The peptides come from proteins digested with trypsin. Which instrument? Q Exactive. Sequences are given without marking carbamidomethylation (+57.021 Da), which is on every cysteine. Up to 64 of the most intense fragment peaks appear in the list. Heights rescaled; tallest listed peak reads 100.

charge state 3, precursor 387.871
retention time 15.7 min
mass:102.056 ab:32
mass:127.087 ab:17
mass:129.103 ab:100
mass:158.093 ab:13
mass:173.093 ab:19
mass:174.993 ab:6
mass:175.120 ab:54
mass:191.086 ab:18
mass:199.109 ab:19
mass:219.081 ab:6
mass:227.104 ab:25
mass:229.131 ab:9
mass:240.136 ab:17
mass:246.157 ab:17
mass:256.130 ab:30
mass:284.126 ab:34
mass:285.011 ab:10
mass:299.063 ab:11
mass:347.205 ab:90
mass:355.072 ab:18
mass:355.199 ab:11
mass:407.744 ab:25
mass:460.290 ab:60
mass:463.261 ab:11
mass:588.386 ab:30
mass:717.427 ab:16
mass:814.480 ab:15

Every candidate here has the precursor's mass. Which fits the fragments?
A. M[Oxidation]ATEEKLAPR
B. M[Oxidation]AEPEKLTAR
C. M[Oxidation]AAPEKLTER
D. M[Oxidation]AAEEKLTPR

Pick B, M[Oxidation]AEPEKLTAR.

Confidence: 99%
Peak identities:
102.056,immonium E
158.093,y1-NH3
173.093,int TA
175.120,y1
191.086,a2
199.109,int EP-CO
219.081,b2
227.104,int EP
229.131,y2-NH3
246.157,y2
284.126,b3-CH4SO
347.205,y3
355.199,int PEK
407.744,y7++
460.290,y4
463.261,y8-H2O++
588.386,y5
717.427,y6
814.480,y7